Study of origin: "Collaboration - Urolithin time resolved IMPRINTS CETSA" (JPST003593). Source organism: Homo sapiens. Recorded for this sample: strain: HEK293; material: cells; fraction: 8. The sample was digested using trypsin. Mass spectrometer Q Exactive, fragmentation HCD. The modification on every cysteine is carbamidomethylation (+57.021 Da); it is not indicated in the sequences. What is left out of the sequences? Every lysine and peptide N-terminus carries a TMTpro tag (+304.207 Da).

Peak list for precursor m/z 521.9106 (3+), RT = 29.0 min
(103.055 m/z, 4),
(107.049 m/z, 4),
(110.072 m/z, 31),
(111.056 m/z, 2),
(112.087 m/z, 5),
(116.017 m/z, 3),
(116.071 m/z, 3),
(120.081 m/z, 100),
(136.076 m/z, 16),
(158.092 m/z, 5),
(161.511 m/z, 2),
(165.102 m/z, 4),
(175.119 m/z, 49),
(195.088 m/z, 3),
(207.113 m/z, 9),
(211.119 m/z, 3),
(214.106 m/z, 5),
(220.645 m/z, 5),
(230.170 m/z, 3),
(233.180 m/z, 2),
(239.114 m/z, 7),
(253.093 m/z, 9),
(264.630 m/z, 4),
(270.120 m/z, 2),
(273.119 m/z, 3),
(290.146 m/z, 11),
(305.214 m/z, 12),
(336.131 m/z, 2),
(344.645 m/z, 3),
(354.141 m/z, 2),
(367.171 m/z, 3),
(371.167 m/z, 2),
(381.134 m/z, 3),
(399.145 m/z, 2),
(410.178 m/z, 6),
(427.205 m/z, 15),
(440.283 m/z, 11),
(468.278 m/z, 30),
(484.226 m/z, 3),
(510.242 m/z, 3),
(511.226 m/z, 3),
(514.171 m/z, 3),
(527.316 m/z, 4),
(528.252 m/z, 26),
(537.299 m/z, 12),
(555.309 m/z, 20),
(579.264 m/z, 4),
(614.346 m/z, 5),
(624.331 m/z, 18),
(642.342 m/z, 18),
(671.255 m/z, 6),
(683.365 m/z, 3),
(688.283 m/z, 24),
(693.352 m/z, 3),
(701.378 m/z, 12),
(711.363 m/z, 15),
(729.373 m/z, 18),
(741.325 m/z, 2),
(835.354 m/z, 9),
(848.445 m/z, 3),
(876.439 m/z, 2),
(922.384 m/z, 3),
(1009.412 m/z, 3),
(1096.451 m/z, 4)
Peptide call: YSSSFCTHDR [0.99]
Elemental formula: C60[13C]7H99N17[15N]2O22S | Calculated monoisotopic mass: 1562.7108 Da | Explained intensity: 89% | Bonds covered: 9 of 9 | Species: Homo sapiens | Observed mass: 1562.710 Da
Peak assignments:
- imm H, 110.072
- imm R-NH3, 112.087
- imm F, 120.081
- imm Y, 136.076
- y1-NH3+, 158.092
- y1+, 175.119
- internal-TH-CO, 211.119
- y3++, 214.106
- internal-TH, 239.114
- internal-HD, 253.093
- y4++, 264.630
- y2-NH3+, 273.119
- y2+, 290.146
- tag ion, 305.214
- y5-NH3++, 336.131
- y5++, 344.645
- internal-THD, 354.141
- internal-CTH-H2O, 381.134
- internal-CTH, 399.145
- y3-NH3+, 410.178
- y3+, 427.205
- a1+, 440.283
- b1+, 468.278
- y4-H2O+, 510.242
- y4-NH3+, 511.226
- internal-CTHD, 514.171
- a2+, 527.316
- y4+, 528.252
- b2-H2O+, 537.299
- b2+, 555.309
- a3+, 614.346
- b3-H2O+, 624.331
- b3+, 642.342
- y5-NH3+, 671.255
- y5+, 688.283
- a4+, 701.378
- b4-H2O+, 711.363
- b4+, 729.373
- y6+, 835.354
- a5+, 848.445
- b5+, 876.439
- y7+, 922.384
- y8+, 1009.412
- y9+, 1096.451